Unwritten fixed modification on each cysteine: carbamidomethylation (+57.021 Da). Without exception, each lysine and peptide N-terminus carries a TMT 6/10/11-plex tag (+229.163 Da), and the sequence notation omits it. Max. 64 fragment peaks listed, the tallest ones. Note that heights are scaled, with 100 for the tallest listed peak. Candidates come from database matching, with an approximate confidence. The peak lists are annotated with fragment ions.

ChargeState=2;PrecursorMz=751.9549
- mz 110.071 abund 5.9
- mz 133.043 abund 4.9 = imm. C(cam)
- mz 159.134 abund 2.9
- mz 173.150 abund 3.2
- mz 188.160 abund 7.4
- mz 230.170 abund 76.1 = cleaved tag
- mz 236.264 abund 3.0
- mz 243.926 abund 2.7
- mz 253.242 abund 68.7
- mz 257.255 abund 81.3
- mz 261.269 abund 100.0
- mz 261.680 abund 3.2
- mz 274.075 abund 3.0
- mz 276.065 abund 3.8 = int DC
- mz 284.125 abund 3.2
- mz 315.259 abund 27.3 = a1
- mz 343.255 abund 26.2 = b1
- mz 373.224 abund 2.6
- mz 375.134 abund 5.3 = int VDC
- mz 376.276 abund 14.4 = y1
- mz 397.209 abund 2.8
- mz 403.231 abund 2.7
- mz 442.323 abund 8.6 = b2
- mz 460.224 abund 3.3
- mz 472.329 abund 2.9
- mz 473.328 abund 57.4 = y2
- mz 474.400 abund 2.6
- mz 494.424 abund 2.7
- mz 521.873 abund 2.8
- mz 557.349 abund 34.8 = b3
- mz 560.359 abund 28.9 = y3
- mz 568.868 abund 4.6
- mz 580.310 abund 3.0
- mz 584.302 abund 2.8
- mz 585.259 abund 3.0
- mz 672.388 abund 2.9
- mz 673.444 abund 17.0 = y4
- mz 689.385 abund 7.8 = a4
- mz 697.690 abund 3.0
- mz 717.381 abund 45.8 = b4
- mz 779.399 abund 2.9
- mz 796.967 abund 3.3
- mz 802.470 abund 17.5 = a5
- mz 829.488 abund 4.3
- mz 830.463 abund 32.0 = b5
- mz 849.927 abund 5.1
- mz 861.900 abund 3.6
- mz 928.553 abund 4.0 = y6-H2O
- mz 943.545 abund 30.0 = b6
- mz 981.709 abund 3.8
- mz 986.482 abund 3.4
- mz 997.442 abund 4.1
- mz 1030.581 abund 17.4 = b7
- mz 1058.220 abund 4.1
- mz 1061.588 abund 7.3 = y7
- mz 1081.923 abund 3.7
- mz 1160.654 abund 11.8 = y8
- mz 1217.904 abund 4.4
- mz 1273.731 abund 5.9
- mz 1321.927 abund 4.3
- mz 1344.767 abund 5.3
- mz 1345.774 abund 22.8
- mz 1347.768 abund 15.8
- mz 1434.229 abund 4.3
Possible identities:
1. IVDCIISPK [99%]
Mods: only the fixed ones
Elemental formula: C62[13C]8H121N13[15N]2O18S
Precursor error: +0.6 ppm
Backbone bonds with an ion: 8 of 8
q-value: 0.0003
Organism: Mytilus galloprovincialis
Residues the ladder does not order: none

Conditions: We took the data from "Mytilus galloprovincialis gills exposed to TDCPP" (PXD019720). This sample is of Mytilus galloprovincialis origin. Protease used: trypsin. Spectrometer: LTQ Orbitrap Elite.